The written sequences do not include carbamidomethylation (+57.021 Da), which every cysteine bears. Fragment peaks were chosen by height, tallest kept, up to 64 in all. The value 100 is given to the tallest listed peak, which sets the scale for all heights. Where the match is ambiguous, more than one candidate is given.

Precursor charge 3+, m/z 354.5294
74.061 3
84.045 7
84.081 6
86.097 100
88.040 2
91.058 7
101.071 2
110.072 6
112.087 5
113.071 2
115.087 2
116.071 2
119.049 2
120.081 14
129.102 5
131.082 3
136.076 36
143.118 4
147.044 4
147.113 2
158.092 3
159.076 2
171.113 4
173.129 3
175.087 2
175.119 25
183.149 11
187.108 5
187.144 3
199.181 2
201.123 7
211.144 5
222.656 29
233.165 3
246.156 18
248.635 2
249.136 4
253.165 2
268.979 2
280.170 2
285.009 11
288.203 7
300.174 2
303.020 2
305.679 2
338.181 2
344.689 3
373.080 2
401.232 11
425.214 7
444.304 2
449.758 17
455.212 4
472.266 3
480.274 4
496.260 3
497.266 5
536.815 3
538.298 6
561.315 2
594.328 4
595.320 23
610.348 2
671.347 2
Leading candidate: YPLEDIRR (confident)
Modified residues: none | Calculated mass: 1060.5665 Da | Precursor mass error: -0.2 ppm | Measured neutral mass: 1060.566 Da
What each peak is: 175.119: y1+; 444.304: y3+; 222.656: y3++; 280.170: y4++; 344.689: y5++; 401.232: y6++; 449.758: y7++; 300.174: y7+++; 158.092: y1-NH3+; 671.347: y5-NH3+; 183.149: int(PL-CO); 211.144: int(PL); 455.212: int(PLED); 84.045: E-H2O immonium; 86.097: L/I immonium; 88.040: D immonium; 112.087: R-NH3 immonium; 136.076: Y immonium

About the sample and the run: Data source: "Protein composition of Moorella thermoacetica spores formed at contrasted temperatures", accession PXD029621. Sample: Moorella thermoacetica ATCC 39073. Sample conditions: strain: ATCC 39073; material: spores; treatment: sporulation at 55 °C; medium: meat liver agar; extract: total spore protein extract. Enzymatic digestion was performed using trypsin. The spectra come from Exactive Plus, and fragmentation was by HCD.